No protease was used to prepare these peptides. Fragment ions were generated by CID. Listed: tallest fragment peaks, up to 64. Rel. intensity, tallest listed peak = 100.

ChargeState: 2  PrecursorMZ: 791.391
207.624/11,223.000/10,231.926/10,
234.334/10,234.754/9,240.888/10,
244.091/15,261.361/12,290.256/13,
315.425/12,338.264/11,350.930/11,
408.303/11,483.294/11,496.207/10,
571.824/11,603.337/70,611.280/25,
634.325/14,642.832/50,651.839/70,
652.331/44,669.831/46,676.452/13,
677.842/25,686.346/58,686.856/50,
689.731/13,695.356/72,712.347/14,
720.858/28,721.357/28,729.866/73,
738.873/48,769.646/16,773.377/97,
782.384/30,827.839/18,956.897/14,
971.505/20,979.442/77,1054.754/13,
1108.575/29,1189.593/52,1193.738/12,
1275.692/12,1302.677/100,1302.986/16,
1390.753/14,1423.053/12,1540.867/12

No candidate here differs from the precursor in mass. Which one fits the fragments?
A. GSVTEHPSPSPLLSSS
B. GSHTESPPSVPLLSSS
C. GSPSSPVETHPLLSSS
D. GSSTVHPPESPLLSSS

A; GSVTEHPSPSPLLSSS.

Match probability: 99%
Matched peaks: 1302.677: b13, 979.442: b10, 729.866: b15-H2O 2+, 695.356: b14 2+, 603.337: y6, 651.839: b13 2+, 686.346: b14-H2O 2+, 1189.593: b12, 642.832: b13-H2O 2+, 738.873: b15 2+, 669.831: y13 2+, 782.384: p-H2O 2+, 1108.575: y11, 611.280: b6, 971.505: y10